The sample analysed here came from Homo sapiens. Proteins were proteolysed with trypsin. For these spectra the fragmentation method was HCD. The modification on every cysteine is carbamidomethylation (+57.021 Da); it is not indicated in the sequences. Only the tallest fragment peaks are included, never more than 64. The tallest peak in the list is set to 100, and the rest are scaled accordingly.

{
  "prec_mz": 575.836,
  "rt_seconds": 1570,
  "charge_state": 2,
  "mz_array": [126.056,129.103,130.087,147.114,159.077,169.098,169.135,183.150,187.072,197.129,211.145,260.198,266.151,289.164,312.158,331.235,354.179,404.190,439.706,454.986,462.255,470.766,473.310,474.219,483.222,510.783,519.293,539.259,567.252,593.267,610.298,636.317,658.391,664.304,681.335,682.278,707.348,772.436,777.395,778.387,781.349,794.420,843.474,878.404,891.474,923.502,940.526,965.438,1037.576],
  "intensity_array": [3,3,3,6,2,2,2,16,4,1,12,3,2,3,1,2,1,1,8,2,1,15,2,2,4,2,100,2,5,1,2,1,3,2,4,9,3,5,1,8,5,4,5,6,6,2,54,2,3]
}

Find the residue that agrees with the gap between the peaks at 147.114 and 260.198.
Here the gap is 113.084, a match for leucine or isoleucine (L/I) with its residue mass of 113.084.

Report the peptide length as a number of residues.
The peptide has 12 residues.

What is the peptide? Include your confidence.
IPPANGQAAAIK
Reliability: 0.99

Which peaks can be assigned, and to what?
y1 = 147.11 | y2 = 260.20 | y3 = 331.24 | y5 = 473.31 | y7 = 658.39 | y8 = 772.44 | y9 = 843.47 | y10 = 940.53 | y10++ = 470.77 | y11 = 1037.58 | y11++ = 519.29 | b2 = 211.15 | b10 = 891.47 | y1-H2O = 129.10 | y1-NH3 = 130.09 | y10-NH3 = 923.50 | y10-NH3++ = 462.26 | y11-NH3++ = 510.78 | a2 = 183.15 | int. PA = 169.10 | int. PPA = 266.15 | int. PANGQA = 539.26

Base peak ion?
Peak m/z 519.293 -> y11++: the last 11 residues (PPANGQAAAIK), charge 2+.

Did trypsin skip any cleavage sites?
There are none.

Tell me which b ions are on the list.
b2 and b10.